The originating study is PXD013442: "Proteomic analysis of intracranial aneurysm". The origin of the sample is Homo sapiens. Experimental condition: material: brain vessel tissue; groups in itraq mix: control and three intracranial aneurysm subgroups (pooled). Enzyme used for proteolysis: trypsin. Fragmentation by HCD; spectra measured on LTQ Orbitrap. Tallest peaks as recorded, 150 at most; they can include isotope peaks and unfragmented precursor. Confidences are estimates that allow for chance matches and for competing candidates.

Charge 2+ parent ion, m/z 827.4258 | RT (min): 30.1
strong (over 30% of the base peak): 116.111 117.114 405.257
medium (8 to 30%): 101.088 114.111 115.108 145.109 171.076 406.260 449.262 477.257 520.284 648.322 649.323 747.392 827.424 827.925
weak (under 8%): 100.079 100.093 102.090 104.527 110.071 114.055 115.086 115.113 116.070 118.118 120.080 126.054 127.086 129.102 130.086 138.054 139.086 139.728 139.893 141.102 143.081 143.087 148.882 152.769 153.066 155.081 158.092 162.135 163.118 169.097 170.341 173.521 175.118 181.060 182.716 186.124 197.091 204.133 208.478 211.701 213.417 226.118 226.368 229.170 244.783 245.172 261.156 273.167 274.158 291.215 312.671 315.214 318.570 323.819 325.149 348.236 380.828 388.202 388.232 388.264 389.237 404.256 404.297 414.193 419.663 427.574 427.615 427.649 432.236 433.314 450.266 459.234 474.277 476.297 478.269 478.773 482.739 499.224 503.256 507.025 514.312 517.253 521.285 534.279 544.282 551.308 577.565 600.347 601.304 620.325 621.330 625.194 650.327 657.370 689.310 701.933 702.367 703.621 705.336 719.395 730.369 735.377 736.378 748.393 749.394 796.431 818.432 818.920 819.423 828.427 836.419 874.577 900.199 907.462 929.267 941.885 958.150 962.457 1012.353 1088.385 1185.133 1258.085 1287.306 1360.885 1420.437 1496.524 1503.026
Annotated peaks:
  291.215 y1
  348.236 y2
  520.284 y3
  621.330 y4
  735.377 y5
  836.419 y6
  907.462 y7
  273.167 b1
  477.257 b3
  534.279 b4
  648.322 b5
  747.392 b6
  818.432 b7
  503.256 y3-NH3
  517.253 b4-NH3
  730.369 b6-NH3
  245.172 a1
  449.262 a3
  620.325 a5
  719.395 a6
  827.424 p²⁺
  120.080 immonium F
  145.109 tag ion
  114.111 tag reporter
  115.108 tag reporter
  115.113 tag reporter
  116.111 tag reporter
  117.114 tag reporter
  118.118 tag reporter iso1
  450.266 a3 iso1
  521.285 y3 iso1
  649.323 b5 iso1
  650.327 b5 iso2
  736.378 y5 iso1
  748.393 b6 iso1
  749.394 b6 iso2
  827.925 p²⁺ iso1
  828.427 p²⁺ iso2
ID: [iTRAQ4plex]-QGFGNVATNTD[Carbamidomethyl]GK[iTRAQ4plex] (confidence 25%)